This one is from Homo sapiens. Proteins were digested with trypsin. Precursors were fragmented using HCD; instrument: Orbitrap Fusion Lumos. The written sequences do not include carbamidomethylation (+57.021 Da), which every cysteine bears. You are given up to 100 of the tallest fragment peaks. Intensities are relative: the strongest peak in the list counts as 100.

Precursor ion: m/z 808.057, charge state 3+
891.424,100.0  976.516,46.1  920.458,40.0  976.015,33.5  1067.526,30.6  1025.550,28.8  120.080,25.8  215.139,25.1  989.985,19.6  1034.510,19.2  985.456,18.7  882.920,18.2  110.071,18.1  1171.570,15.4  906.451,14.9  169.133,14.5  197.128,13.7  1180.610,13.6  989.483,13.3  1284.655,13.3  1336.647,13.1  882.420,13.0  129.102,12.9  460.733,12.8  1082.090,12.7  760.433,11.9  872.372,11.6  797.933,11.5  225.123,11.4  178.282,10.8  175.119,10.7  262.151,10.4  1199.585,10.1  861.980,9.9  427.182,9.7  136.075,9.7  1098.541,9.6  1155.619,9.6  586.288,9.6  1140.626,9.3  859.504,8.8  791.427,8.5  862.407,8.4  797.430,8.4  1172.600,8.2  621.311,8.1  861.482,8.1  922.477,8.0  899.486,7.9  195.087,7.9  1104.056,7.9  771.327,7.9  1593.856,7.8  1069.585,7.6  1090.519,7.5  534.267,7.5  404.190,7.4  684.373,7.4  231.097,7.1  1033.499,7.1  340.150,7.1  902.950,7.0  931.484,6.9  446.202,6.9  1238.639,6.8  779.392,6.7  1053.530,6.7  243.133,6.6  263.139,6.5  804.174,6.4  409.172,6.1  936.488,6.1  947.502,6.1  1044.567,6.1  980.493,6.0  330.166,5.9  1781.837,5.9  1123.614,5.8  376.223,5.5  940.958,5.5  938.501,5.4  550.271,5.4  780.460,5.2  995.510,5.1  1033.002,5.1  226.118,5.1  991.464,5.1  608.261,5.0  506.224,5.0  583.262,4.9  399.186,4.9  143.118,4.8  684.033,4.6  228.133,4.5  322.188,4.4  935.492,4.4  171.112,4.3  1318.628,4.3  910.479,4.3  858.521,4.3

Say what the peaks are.
y1 at 175.12, y4 at 608.26, y5 at 771.33, y6 at 872.37, y7 at 985.46, y8 at 1098.54, y9 at 1199.59, y10 at 1336.65, y14 at 1781.84, y14^2 at 891.42, y15^2 at 940.96, y16^2 at 989.48, y17^2 at 1033.00, y18^2 at 1090.52, b2 at 243.13, y10-H2O at 1318.63, y14-H2O^2 at 882.42, y14-NH3^2 at 882.92, b2-H2O at 225.12, b3-H2O at 340.15, b4-H2O at 427.18, a2 at 215.14, a3 at 330.17, int. DSPV at 399.19, int. PGYQ at 446.20, int. PGYQH at 583.26, H immonium at 110.07, Y immonium at 136.08, y16^2 isotope at 989.99, y17^2 isotope at 1033.50

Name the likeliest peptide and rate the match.
ELDSPVPGYQHTILTYSWCR - 99%

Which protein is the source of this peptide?
1-phosphatidylinositol 3-phosphate 5-kinase (PIKFYVE, Q9Y2I7), residues 1298 to 1317.

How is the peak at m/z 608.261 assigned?
The peak at m/z 608.261 is assigned to y4, which represents the last 4 residues (SWCR), charge 1+.

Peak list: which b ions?
b2.